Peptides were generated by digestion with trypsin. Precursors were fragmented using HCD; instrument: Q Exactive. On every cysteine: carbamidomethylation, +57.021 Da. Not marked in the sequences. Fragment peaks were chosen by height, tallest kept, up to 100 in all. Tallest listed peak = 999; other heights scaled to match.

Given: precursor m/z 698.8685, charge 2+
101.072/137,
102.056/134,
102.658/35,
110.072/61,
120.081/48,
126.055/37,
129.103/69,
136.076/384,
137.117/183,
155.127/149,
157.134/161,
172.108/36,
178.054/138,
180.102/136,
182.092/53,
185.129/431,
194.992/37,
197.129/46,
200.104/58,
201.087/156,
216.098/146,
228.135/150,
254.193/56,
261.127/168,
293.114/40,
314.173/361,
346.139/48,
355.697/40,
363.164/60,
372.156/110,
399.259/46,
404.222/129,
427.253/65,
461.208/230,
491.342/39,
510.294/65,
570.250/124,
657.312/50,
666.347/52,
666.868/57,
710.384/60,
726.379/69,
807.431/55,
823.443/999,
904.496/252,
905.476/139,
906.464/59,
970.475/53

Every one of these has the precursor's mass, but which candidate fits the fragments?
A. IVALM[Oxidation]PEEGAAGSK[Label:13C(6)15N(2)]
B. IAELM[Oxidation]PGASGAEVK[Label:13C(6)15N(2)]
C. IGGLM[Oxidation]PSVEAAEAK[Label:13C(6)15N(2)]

B, IAELM[Oxidation]PGASGAEVK[Label:13C(6)15N(2)].

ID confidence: 0.99
What each peak is: y1 at 155.127, y2 at 254.193, y8 at 726.379, y9 at 823.443, y10 at 970.475, b2 at 185.129, b3 at 314.173, b4 at 427.253, y1-H2O at 137.117, b5-CH4SO at 510.294, a2 at 157.134, a4 at 399.259, precursor-CH4SO++ at 666.868, int GAS at 216.098, int AELM[Oxidation] at 461.208, imm E at 102.056